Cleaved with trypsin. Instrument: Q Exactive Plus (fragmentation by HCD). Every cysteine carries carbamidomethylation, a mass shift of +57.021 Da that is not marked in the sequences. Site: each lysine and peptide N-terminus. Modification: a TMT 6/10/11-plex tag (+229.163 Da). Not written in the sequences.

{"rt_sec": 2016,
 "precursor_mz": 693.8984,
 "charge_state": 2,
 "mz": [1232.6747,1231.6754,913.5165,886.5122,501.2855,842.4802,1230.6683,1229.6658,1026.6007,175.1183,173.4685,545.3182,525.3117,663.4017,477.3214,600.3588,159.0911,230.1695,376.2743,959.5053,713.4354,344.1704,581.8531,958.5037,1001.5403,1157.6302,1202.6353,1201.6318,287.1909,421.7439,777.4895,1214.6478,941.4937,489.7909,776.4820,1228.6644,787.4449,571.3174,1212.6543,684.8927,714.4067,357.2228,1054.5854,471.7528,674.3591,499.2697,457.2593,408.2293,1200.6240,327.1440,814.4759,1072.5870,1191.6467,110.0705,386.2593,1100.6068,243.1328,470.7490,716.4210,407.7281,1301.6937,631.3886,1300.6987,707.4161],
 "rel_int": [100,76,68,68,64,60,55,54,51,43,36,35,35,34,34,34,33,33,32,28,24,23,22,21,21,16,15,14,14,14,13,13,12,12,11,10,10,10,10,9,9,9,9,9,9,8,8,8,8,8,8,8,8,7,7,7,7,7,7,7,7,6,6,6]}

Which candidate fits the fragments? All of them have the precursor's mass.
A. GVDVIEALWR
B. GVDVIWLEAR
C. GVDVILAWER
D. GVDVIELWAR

Option A, GVDVIEALWR. Matching the b and y ions to the spectrum gives 15 for A, 11 for B, 11 for C and 13 for D.

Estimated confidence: 99%
Interpreted peaks:
159.0911	imm W
175.1183	y1
230.1695	cleaved tag
243.1328	internal-IE
287.1909	b1
344.1704	y2-NH3
386.2593	b2
457.2593	y3-NH3
501.2855	b3
545.3182	y4
600.3588	b4
674.3591	y5
684.8927	parent-H2O^2
713.4354	b5
787.4449	y6
842.4802	b6
886.5122	y7
913.5165	b7
1001.5403	y8
1026.6007	b8
1100.6068	y9
Likely co-fragmented peptide: GPDTITSGLEVIWTK, 3+, precursor 692.40. Ions: y1 376.2743, y2 477.3214, b3 499.2697, y3 663.4017, y4 776.4820, b8 958.5037, b10 1200.6240